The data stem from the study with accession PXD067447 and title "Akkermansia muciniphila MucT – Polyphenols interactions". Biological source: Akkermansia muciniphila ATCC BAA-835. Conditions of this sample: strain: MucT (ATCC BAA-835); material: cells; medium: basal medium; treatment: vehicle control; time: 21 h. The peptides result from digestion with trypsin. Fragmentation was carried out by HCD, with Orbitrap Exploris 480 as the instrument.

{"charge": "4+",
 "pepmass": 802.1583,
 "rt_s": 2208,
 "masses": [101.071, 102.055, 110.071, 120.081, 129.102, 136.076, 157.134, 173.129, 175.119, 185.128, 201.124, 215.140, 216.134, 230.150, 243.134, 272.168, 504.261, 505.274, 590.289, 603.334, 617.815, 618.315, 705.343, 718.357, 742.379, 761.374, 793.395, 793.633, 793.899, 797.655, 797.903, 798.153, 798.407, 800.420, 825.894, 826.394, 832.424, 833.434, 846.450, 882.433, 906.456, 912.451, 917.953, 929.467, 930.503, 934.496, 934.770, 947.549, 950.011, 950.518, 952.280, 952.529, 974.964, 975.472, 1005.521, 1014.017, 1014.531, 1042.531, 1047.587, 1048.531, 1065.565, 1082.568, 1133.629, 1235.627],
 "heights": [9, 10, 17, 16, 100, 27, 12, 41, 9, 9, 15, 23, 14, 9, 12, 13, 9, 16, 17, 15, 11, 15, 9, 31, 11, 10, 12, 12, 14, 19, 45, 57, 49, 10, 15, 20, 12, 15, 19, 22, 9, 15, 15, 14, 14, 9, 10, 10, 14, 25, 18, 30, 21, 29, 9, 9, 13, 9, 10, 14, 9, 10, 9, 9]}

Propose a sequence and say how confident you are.
ELTKQEAEISKNALELNDMCVKDVMTPR
Certainty: secure

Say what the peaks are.
Q immonium 101.07
a1 102.06
y1 175.12
a2 215.14
b2 243.13
y2 272.17
y4 504.26
y10^2+ 590.29
y5 603.33
y6 718.36
y13^2+ 761.37
precursor-H2O^4+ 797.66
precursor-NH3^4+ 797.90
precursor-NH3^4+ M+1 798.15
precursor-NH3^4+ M+2 798.41
b7 800.42
y14^2+ 825.89
y14^2+ M+1 826.39
y7 846.45
y15^2+ 882.43
y16^2+ 917.95
b8 929.47
y17^2+ 974.96
y17^2+ M+1 975.47
b18-NH3^2+ 1005.52
b18^2+ 1014.02
b9 1042.53
y9 1048.53
b22-H2O^2+ 1235.63

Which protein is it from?
HlyC/CorC family transporter (Amuc_0555, B2UP23), residues 202 to 229.

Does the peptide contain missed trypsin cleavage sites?
3 found, after K4, K11 and K22.

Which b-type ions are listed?
b2, b7, b8, b9 and b18.

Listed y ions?
y1, y2, y4, y5, y6, y7, y9, y10, y13, y14, y15, y16 and y17.